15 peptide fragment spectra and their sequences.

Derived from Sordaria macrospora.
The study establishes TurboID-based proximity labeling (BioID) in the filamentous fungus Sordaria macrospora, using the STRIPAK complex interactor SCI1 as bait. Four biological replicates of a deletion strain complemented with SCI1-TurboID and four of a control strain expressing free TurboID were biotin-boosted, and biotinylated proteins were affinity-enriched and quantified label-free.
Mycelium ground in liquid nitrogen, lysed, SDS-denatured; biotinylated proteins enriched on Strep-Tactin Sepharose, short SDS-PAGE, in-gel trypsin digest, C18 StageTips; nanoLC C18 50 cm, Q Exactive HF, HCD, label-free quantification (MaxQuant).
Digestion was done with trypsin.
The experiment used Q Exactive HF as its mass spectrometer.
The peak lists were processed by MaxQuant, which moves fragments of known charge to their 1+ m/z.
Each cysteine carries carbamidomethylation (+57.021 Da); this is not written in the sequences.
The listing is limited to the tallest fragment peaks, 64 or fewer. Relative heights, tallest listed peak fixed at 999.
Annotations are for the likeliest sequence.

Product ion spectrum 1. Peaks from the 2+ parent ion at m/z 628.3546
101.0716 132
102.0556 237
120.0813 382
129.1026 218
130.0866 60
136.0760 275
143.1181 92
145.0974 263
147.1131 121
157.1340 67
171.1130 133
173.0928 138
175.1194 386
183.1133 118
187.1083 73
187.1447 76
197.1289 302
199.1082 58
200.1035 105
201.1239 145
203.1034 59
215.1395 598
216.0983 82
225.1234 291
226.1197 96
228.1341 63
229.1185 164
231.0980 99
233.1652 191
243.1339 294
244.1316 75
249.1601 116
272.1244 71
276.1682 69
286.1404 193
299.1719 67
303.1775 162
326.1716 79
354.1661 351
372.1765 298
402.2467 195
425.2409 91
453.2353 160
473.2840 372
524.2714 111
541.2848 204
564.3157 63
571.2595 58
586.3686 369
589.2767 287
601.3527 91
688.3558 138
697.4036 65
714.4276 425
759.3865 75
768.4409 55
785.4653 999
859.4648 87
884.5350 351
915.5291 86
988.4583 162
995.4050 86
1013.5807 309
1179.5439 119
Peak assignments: 175.1194 -> y1 +R, 303.1775 -> y2 +Q, 402.2467 -> y3 +V, 473.2840 -> y4 +A, 586.3686 -> y5 +L, 714.4276 -> y6 +Q, 785.4653 -> y7 +A, 884.5350 -> y8 +V, 1013.5807 -> y9 +E, 243.1339 -> b2 +EL, 372.1765 -> b3 +E, 697.4036 -> y6-NH3, 768.4409 -> y7-NH3, 225.1234 -> b2-H2O, 354.1661 -> b3-H2O, 453.2353 -> b4-H2O, 524.2714 -> b5-H2O, 102.0556 -> a1, 215.1395 -> a2, 143.1181 -> internal VA-CO, 171.1130 -> internal VA, 200.1035 -> internal AQ, 201.1239 -> internal EV-CO, 228.1341 -> internal VQ, 229.1185 -> internal EV, 299.1719 -> internal VAQ, 101.0716 -> Imm-Q
Peptide matches:
  ELEVAQLAVQR (prob. 0.99)
PTMs: none

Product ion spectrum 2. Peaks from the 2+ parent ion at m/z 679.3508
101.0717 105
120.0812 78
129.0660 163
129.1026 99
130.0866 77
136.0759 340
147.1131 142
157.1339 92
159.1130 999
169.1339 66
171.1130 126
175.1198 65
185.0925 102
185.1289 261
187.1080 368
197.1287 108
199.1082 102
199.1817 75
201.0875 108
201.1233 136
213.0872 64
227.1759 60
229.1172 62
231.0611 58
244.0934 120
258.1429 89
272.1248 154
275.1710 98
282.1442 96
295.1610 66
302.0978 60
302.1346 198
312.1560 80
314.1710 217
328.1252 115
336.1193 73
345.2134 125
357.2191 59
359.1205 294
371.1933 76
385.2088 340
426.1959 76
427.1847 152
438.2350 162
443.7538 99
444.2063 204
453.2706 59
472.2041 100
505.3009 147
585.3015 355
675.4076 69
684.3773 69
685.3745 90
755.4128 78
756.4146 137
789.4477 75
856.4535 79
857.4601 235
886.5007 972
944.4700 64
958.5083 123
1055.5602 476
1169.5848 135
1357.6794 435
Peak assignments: 147.1131 -> y1 +K, 505.3009 -> y5, 675.4076 -> y7 +GI, 789.4477 -> y8 +N, 886.5007 -> y9 +P, 443.7538 -> y9^2+, 129.0660 -> b2 +GA, 244.0934 -> b3 +D, 359.1205 -> b4 +D, 472.2041 -> b5 +L, 129.1026 -> y1-H2O, 130.0866 -> y1-NH3, 101.0717 -> a2, 444.2063 -> a5, 258.1429 -> internal GIS, 302.0978 -> internal ADD
Peptide matches:
  GADDLPNGISASIK (prob. 0.99)
PTMs: none

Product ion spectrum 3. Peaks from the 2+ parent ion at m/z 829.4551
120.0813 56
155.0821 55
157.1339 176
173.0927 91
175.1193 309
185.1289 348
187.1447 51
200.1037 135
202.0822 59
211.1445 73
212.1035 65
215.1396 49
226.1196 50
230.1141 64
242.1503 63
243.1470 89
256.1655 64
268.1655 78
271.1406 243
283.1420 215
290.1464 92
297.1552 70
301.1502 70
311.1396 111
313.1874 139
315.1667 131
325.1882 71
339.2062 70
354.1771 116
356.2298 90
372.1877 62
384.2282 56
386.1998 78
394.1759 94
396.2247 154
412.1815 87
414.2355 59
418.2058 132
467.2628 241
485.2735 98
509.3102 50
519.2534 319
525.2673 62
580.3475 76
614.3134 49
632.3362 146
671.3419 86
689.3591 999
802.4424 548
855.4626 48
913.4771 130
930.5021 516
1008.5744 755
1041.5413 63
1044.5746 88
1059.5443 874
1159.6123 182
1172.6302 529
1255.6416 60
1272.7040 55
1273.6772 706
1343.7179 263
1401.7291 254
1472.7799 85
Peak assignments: 175.1193 -> y1 +R, 1044.5746 -> y9, 1159.6123 -> y10 +D, 1272.7040 -> y11 +I, 1343.7179 -> y12 +A, 202.0822 -> b2 +NS, 315.1667 -> b3 +I, 386.1998 -> b4 +A, 614.3134 -> b6 +ID, 855.4626 -> b8 +QI, 1255.6416 -> y11-NH3, 297.1552 -> b3-H2O
Peptide matches:
  NSIAIDQINLTVSNR (prob. 0.90)
PTMs: none

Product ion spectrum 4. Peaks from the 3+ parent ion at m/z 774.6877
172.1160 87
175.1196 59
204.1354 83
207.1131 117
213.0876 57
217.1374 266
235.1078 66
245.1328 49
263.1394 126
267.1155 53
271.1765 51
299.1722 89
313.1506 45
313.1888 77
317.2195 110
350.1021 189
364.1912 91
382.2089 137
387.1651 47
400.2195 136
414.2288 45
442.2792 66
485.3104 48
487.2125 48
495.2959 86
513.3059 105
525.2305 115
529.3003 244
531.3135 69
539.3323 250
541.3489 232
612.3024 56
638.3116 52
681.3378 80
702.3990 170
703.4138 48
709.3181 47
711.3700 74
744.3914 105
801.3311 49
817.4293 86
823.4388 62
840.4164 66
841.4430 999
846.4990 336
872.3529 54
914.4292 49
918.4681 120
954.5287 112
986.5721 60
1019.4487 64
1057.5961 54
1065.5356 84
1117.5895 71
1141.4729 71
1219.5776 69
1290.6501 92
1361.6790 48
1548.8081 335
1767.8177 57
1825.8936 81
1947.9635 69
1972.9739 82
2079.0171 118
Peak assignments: 204.1354 -> y2 +GK, 317.2195 -> y3 +L, 529.3003 -> y5 +PD, 744.3914 -> y8 +GGT, 841.4430 -> y9 +P, 954.5287 -> y10 +I, 1117.5895 -> y11 +Y, 1825.8936 -> y17, 1972.9739 -> y18 +F, 350.1021 -> b3 +SDM[+15.9949], 823.4388 -> y9-H2O, 1141.4729 -> b10-CH4SO, 313.1506 -> internal PGGT, 487.2125 -> internal WHY, 525.2305 -> internal PGGTPD
Peptide matches:
  SDM[+15.9949]FAENAWHYIPGGTPDLGK (prob. 0.90)
PTMs: oxidation on M3

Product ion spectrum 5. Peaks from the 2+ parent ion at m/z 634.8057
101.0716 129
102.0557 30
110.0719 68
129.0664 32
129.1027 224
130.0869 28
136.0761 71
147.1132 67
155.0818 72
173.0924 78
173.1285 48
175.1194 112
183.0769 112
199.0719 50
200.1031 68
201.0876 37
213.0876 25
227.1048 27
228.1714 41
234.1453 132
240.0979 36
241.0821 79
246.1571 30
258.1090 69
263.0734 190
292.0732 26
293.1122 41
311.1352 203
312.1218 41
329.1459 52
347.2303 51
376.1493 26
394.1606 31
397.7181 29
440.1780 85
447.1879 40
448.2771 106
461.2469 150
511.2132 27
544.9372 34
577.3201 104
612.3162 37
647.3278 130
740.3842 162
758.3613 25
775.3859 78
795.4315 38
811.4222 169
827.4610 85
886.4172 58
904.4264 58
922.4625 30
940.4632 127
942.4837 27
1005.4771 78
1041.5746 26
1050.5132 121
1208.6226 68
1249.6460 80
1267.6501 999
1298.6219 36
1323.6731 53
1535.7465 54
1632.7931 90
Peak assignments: 147.1132 -> y1 +K, 234.1453 -> y2 +S, 347.2303 -> y3 +I, 448.2771 -> y4 +T, 577.3201 -> y5 +E, 740.3842 -> y6 +Y, 811.4222 -> y7 +A, 940.4632 -> y8 +E, 201.0876 -> b2 +EA, 329.1459 -> b3 +Q, 129.1027 -> y1-H2O, 130.0869 -> y1-NH3, 922.4625 -> y8-H2O, 1050.5132 -> y9-H2O, 183.0769 -> b2-H2O, 311.1352 -> b3-H2O, 312.1218 -> b3-NH3, 440.1780 -> b4-H2O, 511.2132 -> b5-H2O, 102.0557 -> a1, 173.0924 -> a2, 376.1493 -> internal YET-H2O, 394.1606 -> internal YET, 101.0716 -> Imm-Q, 136.0761 -> Imm-Y
Peptide matches:
  EAQEAYETISK (prob. 0.99)
PTMs: none

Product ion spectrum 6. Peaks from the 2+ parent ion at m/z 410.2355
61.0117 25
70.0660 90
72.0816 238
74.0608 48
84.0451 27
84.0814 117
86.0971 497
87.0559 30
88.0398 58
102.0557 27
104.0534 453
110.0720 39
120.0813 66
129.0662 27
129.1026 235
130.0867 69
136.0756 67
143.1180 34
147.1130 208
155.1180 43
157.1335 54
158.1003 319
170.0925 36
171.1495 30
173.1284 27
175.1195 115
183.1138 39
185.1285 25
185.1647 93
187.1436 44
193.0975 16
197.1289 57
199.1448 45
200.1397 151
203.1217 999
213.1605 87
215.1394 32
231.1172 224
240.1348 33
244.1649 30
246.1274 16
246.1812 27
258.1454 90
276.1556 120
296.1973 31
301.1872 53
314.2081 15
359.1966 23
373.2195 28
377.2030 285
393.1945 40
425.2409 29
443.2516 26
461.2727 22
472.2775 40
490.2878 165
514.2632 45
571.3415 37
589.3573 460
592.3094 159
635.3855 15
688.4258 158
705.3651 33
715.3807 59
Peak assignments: 147.1130 -> y1 +K, 276.1556 -> y2 +E, 377.2030 -> y3 +T, 490.2878 -> y4 +L, 589.3573 -> y5 +V, 688.4258 -> y6 +V, 231.1172 -> b2 +MV, 129.1026 -> y1-H2O, 130.0867 -> y1-NH3, 258.1454 -> y2-H2O, 359.1966 -> y3-H2O, 472.2775 -> y4-H2O, 571.3415 -> y5-H2O, 203.1217 -> a2, 171.1495 -> internal VV-CO, 185.1647 -> internal VL-CO, 187.1436 -> internal LT-CO, 197.1289 -> internal LT-H2O, 199.1448 -> internal VV, 213.1605 -> internal VL, 215.1394 -> internal LT, 296.1973 -> internal VLT-H2O, 314.2081 -> internal VLT, 443.2516 -> internal VLTE, 72.0816 -> Imm-V, 74.0608 -> Imm-T, 84.0451 -> Imm-E-H2O, 84.0814 -> Imm-K-NH3, 86.0971 -> Imm-L/I, 102.0557 -> Imm-E, 104.0534 -> Imm-M
Peptide matches:
  MVVLTEK (prob. 0.99)
PTMs: none

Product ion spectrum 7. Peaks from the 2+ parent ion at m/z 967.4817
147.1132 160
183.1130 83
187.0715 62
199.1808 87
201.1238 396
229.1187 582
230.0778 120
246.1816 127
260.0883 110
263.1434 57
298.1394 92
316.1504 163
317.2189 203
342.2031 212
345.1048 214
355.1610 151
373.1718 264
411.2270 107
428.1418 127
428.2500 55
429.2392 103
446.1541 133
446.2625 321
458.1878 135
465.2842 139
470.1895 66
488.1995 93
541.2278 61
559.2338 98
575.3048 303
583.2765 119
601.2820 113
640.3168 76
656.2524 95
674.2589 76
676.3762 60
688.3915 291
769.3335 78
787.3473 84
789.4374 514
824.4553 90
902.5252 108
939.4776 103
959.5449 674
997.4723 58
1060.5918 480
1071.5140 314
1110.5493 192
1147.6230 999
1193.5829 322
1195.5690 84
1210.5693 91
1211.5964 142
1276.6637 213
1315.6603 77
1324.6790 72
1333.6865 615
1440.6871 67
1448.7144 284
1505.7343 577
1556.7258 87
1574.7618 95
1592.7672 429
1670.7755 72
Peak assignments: 147.1132 -> y1 +K, 246.1816 -> y2 +V, 317.2189 -> y3 +A, 446.2625 -> y4 +E, 575.3048 -> y5 +E, 688.3915 -> y6 +L, 789.4374 -> y7 +T, 902.5252 -> y8 +L, 959.5449 -> y9 +G, 1060.5918 -> y10 +T, 1147.6230 -> y11 +S, 1276.6637 -> y12 +E, 1333.6865 -> y13 +G, 1448.7144 -> y14 +D, 1505.7343 -> y15 +G, 1592.7672 -> y16 +S, 229.1187 -> b2 +LD, 342.2031 -> b3 +L, 429.2392 -> b4 +S, 601.2820 -> b6 +GD, 787.3473 -> b8 +GE, 428.2500 -> y4-H2O, 1574.7618 -> y16-H2O, 411.2270 -> b4-H2O, 583.2765 -> b6-H2O, 769.3335 -> b8-H2O, 1670.7755 -> b17-H2O, 201.1238 -> a2, 187.0715 -> internal GE, 230.0778 -> internal GDG, 260.0883 -> internal SGD, 298.1394 -> internal DLS-H2O, 316.1504 -> internal DLS, 373.1718 -> internal DLSG
Peptide matches:
  LDLSGDGESTGLTLEEAVK (prob. 0.99)
PTMs: none

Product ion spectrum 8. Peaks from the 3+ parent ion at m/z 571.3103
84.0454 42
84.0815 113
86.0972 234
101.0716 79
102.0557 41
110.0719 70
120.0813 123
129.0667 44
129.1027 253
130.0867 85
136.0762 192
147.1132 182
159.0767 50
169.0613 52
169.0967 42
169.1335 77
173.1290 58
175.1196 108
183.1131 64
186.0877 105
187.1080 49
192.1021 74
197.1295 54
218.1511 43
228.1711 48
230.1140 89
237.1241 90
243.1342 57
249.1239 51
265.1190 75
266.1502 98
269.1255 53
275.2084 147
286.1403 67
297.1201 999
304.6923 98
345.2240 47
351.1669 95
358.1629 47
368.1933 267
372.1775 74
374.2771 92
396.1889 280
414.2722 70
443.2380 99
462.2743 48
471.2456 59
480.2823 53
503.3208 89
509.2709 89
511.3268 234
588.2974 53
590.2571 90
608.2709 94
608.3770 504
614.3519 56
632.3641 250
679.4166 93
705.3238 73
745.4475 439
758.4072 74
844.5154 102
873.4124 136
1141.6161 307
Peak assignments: 147.1132 -> y1 +K, 218.1511 -> y2 +A, 414.2722 -> y4 +PV, 511.3268 -> y5 +P, 608.3770 -> y6 +P, 304.6923 -> y6^2+, 679.4166 -> y7 +A, 265.1190 -> b2 +YT, 608.2709 -> b7, 705.3238 -> b8 +P, 129.1027 -> y1-H2O, 130.0867 -> y1-NH3, 590.2571 -> b7-H2O, 873.4124 -> b10-H2O, 237.1241 -> a2, 186.0877 -> internal AGG, 230.1140 -> internal TAG, 266.1502 -> internal APP, 462.2743 -> internal PPPVA, 84.0815 -> Imm-K-NH3, 136.0762 -> Imm-Y
Peptide matches:
  YTAGGSAPVSAAAPPPVAK (prob. 0.99)
PTMs: none

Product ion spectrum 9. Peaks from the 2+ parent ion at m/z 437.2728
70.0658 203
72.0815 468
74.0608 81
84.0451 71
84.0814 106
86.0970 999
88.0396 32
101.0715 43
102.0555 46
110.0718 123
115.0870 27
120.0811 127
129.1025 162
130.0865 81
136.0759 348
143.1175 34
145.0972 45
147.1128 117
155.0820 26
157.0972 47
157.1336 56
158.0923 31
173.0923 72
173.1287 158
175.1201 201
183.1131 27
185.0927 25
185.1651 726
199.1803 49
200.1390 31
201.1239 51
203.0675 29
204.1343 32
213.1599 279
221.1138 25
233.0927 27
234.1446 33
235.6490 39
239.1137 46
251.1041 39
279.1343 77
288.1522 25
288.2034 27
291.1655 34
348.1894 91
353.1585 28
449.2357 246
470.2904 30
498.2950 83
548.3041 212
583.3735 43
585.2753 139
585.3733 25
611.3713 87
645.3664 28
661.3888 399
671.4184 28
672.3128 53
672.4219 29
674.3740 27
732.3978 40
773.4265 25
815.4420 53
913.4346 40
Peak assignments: 147.1128 -> y1 +K, 234.1446 -> y2 +S, 291.1655 -> y3 +G, 348.1894 -> y4 +G, 449.2357 -> y5 +T, 548.3041 -> y6 +V, 661.3888 -> y7 +I, 213.1599 -> b2 +VI, 129.1025 -> y1-H2O, 130.0865 -> y1-NH3, 185.1651 -> a2, 173.1287 -> internal VT-CO, 183.1131 -> internal VT-H2O, 201.1239 -> internal VT, 72.0815 -> Imm-V, 74.0608 -> Imm-T, 84.0814 -> Imm-K-NH3, 86.0970 -> Imm-L/I
Peptide matches:
  VIIVTGGSK (prob. 0.99)
PTMs: none

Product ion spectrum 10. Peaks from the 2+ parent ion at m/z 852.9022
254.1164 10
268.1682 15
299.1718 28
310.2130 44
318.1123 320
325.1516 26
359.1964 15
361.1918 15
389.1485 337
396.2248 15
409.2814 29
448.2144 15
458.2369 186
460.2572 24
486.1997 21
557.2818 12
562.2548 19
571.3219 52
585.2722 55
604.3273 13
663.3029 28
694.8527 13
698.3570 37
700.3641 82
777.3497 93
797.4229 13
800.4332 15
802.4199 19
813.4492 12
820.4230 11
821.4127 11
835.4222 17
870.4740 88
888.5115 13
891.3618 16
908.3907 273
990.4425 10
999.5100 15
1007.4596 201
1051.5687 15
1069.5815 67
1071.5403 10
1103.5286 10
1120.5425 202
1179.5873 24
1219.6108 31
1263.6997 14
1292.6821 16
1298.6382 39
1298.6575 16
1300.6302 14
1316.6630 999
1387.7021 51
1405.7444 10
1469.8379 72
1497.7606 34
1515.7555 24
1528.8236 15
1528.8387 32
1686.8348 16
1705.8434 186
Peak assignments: 448.2144 -> y4, 562.2548 -> y5 +N, 663.3029 -> y6 +T, 777.3497 -> y7 +N, 908.3907 -> y8 +M, 1007.4596 -> y9 +V, 1120.5425 -> y10 +L, 1219.6108 -> y11 +V, 1316.6630 -> y12 +P, 1387.7021 -> y13 +A, 1515.7555 -> y14 +Q, 318.1123 -> b2 +[+42.0106]-M[+15.9949]Q, 389.1485 -> b3 +A, 486.1997 -> b4 +P, 585.2722 -> b5 +V, 698.3570 -> b6 +L, 797.4229 -> b7 +V, 891.3618 -> y8-NH3, 1298.6575 -> y12-H2O, 1497.7606 -> y14-H2O, 325.1516 -> b3-CH4SO, 268.1682 -> internal APV, 310.2130 -> internal PVL, 396.2248 -> internal QAPV, 409.2814 -> internal PVLV
Peptide matches:
  [+42.0106]-M[+15.9949]QAPVLVMNTNSGER (prob. 0.99)
PTMs: acetylation on the N-terminus and oxidation on M1

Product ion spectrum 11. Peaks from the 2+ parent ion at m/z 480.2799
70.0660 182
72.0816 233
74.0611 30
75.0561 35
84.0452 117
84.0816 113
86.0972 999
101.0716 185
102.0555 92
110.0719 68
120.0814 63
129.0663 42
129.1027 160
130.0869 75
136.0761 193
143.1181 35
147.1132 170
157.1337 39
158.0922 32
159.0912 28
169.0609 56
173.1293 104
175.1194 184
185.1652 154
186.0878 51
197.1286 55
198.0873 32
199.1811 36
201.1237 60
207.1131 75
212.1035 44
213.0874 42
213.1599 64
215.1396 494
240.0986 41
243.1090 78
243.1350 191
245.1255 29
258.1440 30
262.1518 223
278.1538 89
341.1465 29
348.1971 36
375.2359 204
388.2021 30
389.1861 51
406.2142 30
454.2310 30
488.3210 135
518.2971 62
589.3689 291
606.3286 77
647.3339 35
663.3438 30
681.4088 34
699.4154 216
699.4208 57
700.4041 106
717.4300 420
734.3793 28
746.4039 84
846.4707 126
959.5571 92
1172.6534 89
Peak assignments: 175.1194 -> y1 +R, 262.1518 -> y2 +S, 375.2359 -> y3 +I, 488.3210 -> y4 +L, 589.3689 -> y5 +T, 717.4300 -> y6 +Q, 846.4707 -> y7 +E, 243.1350 -> b2 +LE, 158.0922 -> y1-NH3, 245.1255 -> y2-NH3, 699.4154 -> y6-H2O, 700.4041 -> y6-NH3, 454.2310 -> b4-H2O, 215.1396 -> a2, 959.5571 -> precursor, 173.1293 -> internal IS-CO, 201.1237 -> internal IS, 74.0611 -> Imm-T, 84.0452 -> Imm-E-H2O, 86.0972 -> Imm-L/I, 101.0716 -> Imm-Q, 102.0555 -> Imm-E
Peptide matches:
  LEQTLISR (prob. 0.99)
PTMs: none

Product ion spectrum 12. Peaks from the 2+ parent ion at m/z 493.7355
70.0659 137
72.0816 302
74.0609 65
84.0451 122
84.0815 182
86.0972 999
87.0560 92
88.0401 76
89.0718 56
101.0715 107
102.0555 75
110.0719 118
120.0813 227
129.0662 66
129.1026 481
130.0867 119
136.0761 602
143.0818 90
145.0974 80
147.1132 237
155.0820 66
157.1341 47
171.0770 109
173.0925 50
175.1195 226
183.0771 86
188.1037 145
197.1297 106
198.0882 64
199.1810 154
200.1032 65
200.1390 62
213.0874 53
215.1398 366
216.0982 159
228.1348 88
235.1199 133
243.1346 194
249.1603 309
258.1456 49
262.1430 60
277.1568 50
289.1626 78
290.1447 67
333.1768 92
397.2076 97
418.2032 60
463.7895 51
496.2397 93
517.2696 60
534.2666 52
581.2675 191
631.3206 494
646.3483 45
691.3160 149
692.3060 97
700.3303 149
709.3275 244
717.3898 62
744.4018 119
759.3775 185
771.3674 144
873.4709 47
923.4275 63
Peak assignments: 147.1132 -> y1 +K, 262.1430 -> y2 +D, 333.1768 -> y3 +A, 496.2397 -> y4 +Y, 700.3303 -> y6 +GF, 771.3674 -> y7 +A, 216.0982 -> b2 +NT, 129.1026 -> y1-H2O, 130.0867 -> y1-NH3, 198.0882 -> b2-H2O, 87.0560 -> a1, 188.1037 -> a2, 74.0609 -> Imm-T, 84.0815 -> Imm-K-NH3, 88.0401 -> Imm-D, 120.0813 -> Imm-F, 136.0761 -> Imm-Y
Peptide matches:
  NTAGFYADK (prob. 0.99)
PTMs: none

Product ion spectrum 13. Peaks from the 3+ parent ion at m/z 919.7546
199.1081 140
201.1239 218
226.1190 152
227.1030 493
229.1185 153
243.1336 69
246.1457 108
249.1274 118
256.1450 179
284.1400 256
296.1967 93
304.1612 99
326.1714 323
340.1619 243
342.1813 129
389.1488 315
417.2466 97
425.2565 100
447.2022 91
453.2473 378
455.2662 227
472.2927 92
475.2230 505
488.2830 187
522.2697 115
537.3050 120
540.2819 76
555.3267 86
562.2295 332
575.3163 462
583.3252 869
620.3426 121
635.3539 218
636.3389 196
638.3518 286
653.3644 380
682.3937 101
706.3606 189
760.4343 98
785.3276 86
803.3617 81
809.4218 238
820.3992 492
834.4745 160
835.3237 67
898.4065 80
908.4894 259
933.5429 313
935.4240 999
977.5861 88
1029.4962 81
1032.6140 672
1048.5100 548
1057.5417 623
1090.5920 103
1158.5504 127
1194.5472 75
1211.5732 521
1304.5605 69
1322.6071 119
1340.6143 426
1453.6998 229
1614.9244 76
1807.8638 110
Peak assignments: 304.1612 -> y2 +ER, 417.2466 -> y3 +L, 488.2830 -> y4 +A, 575.3163 -> y5 +S, 706.3606 -> y6 +M, 820.3992 -> y7 +N, 935.4240 -> y8 +D, 1048.5100 -> y9 +L, 1211.5732 -> y10 +Y, 1340.6143 -> y11 +E, 1453.6998 -> y12 +L, 229.1185 -> b2 +DL, 389.1488 -> b3 +C, 1304.5605 -> b11, 1194.5472 -> y10-NH3, 1322.6071 -> y11-H2O, 201.1239 -> a2, 447.2022 -> internal PWY, 562.2295 -> internal PWYD
Peptide matches:
  DLCPWYDGPSLLEYLDNMSALER (prob. 0.99)
PTMs: only the fixed ones

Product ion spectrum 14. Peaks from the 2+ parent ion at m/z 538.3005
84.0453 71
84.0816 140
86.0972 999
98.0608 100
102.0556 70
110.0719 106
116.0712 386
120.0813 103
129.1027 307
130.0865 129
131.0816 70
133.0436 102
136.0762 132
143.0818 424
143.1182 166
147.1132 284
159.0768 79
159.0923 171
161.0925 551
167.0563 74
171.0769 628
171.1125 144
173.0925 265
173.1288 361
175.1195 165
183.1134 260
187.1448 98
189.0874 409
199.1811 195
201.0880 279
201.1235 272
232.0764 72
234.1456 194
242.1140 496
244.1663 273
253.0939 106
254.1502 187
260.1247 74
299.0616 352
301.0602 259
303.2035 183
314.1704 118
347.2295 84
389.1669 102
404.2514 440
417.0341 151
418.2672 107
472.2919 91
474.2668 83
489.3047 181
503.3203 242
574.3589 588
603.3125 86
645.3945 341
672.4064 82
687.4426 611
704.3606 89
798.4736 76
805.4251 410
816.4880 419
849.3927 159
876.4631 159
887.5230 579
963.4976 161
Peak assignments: 147.1132 -> y1 +K, 303.2035 -> y3 +GV, 404.2514 -> y4 +T, 503.3203 -> y5 +V, 574.3589 -> y6 +A, 687.4426 -> y7 +L, 816.4880 -> y8 +E, 887.5230 -> y9 +A, 189.0874 -> b2 +ST, 260.1247 -> b3 +A, 389.1669 -> b4 +E, 129.1027 -> y1-H2O, 130.0865 -> y1-NH3, 798.4736 -> y8-H2O, 171.0769 -> b2-H2O, 242.1140 -> b3-H2O, 161.0925 -> a2, 131.0816 -> internal TG-CO, 143.1182 -> internal AV-CO, 159.0768 -> internal TG, 171.1125 -> internal AV, 173.0925 -> internal TA, 173.1288 -> internal VT-CO, 183.1134 -> internal VT-H2O, 201.0880 -> internal AE, 201.1235 -> internal VT, 314.1704 -> internal AEL, 84.0453 -> Imm-E-H2O, 84.0816 -> Imm-K-NH3, 86.0972 -> Imm-L/I, 102.0556 -> Imm-E
Peptide matches:
  STAELAVTGVK (prob. 0.90)
PTMs: none

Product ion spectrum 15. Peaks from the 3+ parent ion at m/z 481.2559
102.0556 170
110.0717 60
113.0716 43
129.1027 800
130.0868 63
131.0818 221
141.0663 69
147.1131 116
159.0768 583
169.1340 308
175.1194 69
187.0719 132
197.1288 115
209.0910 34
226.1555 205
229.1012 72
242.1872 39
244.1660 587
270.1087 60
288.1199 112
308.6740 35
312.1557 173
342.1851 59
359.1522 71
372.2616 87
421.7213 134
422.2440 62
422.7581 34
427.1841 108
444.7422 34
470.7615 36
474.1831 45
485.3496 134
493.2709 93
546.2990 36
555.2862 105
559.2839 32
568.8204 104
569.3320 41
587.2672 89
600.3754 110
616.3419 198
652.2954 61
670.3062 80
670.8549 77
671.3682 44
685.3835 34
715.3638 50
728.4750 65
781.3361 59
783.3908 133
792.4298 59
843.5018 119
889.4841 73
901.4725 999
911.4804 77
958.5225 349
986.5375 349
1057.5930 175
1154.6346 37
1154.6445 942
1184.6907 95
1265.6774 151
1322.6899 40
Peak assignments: 147.1131 -> y1 +K, 244.1660 -> y2 +P, 372.2616 -> y3 +K, 485.3496 -> y4 +I, 600.3754 -> y5 +D, 728.4750 -> y6 +K, 843.5018 -> y7 +D, 958.5225 -> y8 +D, 1057.5930 -> y9 +V, 1154.6445 -> y10 +P, 670.8549 -> y12^2+ +GE, 159.0768 -> b2 +TG, 288.1199 -> b3 +E, 129.1027 -> y1-H2O, 130.0868 -> y1-NH3, 226.1555 -> y2-H2O, 470.7615 -> y8-H2O^2+, 568.8204 -> y10-H2O^2+, 1265.6774 -> y11-H2O, 1322.6899 -> y12-H2O, 141.0663 -> b2-H2O, 270.1087 -> b3-H2O, 131.0818 -> a2, 169.1340 -> internal PV-CO, 187.0719 -> internal GE, 197.1288 -> internal PV, 242.1872 -> internal IK, 312.1557 -> internal PVD, 427.1841 -> internal PVDD, 474.1831 -> internal DDKD, 670.3062 -> internal PVDDKD, 102.0556 -> Imm-E
Peptide matches:
  TGEPVDDKDIKPK (prob. 0.99)
PTMs: none